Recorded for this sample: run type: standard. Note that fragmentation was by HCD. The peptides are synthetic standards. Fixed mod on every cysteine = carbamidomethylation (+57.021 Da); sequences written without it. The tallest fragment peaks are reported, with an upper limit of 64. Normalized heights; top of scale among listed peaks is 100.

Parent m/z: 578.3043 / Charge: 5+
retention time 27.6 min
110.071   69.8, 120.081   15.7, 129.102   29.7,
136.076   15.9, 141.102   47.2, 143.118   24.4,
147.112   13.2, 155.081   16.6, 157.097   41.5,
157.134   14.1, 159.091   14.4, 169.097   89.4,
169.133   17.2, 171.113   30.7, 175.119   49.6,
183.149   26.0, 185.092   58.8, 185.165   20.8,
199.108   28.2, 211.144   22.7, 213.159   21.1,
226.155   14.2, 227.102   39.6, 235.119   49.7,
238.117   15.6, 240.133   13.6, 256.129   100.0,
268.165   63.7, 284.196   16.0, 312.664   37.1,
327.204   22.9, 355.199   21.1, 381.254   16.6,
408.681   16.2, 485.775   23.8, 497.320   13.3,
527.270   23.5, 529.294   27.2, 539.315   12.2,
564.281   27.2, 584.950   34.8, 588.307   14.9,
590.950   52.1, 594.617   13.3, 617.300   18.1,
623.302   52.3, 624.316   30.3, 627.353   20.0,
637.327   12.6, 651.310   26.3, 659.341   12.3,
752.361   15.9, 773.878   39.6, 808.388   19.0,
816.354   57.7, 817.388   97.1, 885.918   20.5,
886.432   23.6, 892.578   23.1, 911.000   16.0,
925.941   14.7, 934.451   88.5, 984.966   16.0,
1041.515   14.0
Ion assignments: H immonium (110.07); int PA-28 (141.10); int AV-28 (143.12); int PG (155.08); a2 (157.10); int PA (169.10); int AV (171.11); y1 (175.12); b2 (185.09); int VL-28 (185.17); int TP (199.11); int VL (213.16); int PH (235.12); b3-18 (238.12); int APA (240.13); b3 (256.13); int PAV (268.17); int AVL (284.20); y6^2 (312.66); a4 (327.20); b4 (355.20); y5 (527.27); b6 (539.32); y17^3 (590.95); y18^3 (623.30); y6 (624.32); y12^2 (637.33); y15^2 (773.88); y16-18^2 (808.39); y16^2 (817.39); y17^2 (885.92); y18-17^2 (925.94); y18^2 (934.45); y19^2 (984.97); y20^2 (1041.52)
Candidates:
1. SPAVLAPAVLTPHSGSETPRGTHPGTGHR [confident, 99%]
Calculated monoisotopic mass: 2886.4849 Da | Precursor error: +0.1 ppm | Explained intensity: 68% | Cleavages seen: 14 of 28 | Order not shown by the fragments: S1-P2, L5-A6, P7-V9, G15-E17, T18-H23, G25-H28